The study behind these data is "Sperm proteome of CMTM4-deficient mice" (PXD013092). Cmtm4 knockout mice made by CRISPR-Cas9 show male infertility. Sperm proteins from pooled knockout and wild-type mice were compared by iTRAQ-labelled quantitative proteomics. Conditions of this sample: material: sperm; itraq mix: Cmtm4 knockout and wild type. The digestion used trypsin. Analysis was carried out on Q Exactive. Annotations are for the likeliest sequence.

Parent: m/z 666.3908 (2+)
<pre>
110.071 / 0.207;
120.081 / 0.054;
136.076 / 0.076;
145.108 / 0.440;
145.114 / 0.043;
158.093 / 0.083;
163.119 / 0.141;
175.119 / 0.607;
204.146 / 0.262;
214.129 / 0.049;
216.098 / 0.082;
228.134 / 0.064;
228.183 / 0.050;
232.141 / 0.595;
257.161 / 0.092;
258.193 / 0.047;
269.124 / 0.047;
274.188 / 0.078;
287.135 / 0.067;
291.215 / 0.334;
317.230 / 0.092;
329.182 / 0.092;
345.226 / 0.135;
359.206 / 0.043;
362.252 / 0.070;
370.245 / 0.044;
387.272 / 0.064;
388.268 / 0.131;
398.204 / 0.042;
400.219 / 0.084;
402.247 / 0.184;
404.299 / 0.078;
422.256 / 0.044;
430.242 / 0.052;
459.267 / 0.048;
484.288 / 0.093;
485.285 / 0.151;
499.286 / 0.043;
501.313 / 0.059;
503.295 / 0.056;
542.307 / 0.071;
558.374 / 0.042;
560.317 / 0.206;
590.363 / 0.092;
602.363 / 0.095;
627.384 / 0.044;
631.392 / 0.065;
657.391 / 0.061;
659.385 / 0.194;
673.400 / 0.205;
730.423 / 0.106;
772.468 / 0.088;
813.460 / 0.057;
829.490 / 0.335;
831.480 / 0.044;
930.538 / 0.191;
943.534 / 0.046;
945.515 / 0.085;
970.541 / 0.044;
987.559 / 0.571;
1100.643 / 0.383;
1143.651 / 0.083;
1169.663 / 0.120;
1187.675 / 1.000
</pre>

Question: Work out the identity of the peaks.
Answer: y1 175.119, y2 274.188, y3 387.272, y4 501.313, y5 602.363, y6 673.400, y7 772.468, y8 829.490, y9 930.538, y10 987.559, y11 1100.643, b1 232.141, b2 345.226, b3 402.247, b4 503.295, b5 560.317, b6 659.385, b7 730.423, b9 945.515, y1-NH3 158.093, y2-NH3 257.161, y3-NH3 370.245, y4-NH3 484.288, y10-NH3 970.541, b4-H2O 485.285, b5-H2O 542.307, b8-H2O 813.460, a1 204.146, a2 317.230, a6 631.392, parent-H2O^2 657.391, int. TN 216.098, int. NL 228.134, int. ATN-H2O 269.124, int. ATN 287.135, int. TNL 329.182, int. ATNL 400.219, whole tag 145.108

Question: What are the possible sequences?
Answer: {"(itraq4)-SLGTGVATNLVR": "very strong"}

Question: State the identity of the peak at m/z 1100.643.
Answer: m/z 1100.643 is y11: the last 11 residues (LGTGVATNLVR), charge 1+.

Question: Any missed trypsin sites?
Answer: The peptide contains none.

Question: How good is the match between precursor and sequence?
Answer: Theoretical m/z 666.3918; mass error -1.5 ppm.

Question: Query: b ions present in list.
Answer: b1, b2, b3, b4, b5, b6, b7 and b9.